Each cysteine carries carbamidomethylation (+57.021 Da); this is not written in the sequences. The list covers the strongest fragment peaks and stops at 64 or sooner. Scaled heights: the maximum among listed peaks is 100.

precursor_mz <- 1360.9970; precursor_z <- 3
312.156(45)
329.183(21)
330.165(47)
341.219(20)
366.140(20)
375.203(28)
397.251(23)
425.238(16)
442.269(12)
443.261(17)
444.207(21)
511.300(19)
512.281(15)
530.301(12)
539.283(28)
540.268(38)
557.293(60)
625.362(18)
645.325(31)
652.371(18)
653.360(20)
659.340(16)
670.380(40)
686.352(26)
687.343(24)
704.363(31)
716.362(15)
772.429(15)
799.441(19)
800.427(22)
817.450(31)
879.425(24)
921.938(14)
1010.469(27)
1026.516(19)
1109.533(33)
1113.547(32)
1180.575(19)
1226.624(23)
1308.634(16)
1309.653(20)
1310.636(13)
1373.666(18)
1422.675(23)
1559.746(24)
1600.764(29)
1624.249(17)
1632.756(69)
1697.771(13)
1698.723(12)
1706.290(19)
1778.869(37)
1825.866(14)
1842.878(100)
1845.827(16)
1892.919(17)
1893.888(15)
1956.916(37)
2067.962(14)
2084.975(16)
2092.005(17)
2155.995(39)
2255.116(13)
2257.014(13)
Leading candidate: IDTINLFPATLFDAYMVAQNPGEWM[Oxidation]LSCQNLNHLK
Probability: 90%
PTMs: oxidation on M25; Chemical formula: C183H278N46O54S3; Calculated monoisotopic mass: 4079.9584 Da; Error: +2.6 ppm; Explained intensity: 74%; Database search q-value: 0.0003; From protein: Ceruloplasmin (CP, P00450); Position in protein: 311-345; Organism: Homo sapiens; Measured neutral mass: 4079.969 Da
Peaks accounted for: b3-H2O 312.156; TIN internal 329.183; b3 330.165; INL internal 341.219; NLF internal 375.203; y3 397.251; b4-H2O 425.238; TINL internal 442.269; DTIN internal 444.207; y4 511.300; PATLF internal 530.301; b5-H2O 539.283; b5-NH3 540.268; b5 557.293; PATLFD internal 645.325; b6-H2O 652.371; b6-NH3 653.360; b6 670.380; y11++ 687.343; b7-H2O 799.441; b7-NH3 800.427; b7 817.450; y15++ 921.938; y8 1026.516; y9 1113.547; y10 1226.624; y11 1373.666; y12 1559.746; y28-CH4SO++ 1600.764; y28-NH3++ 1624.249; y28++ 1632.756; y29-NH3++ 1697.771; y29++ 1706.290; y15-CH4SO 1778.869; y15-NH3 1825.866; y15 1842.878; y16-CH4SO 1892.919; y16 1956.916; y17-NH3 2067.962; y17 2084.975; y18-CH4SO 2092.005; y18 2155.995

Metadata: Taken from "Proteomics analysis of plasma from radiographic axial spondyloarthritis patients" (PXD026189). The sample derives from Homo sapiens. The sample: material: depleted plasma; time: baseline; treatment: none (pre-treatment); clinical group: axial spondyloarthritis, responder. The protease used was trypsin. MS used: Q Exactive HF.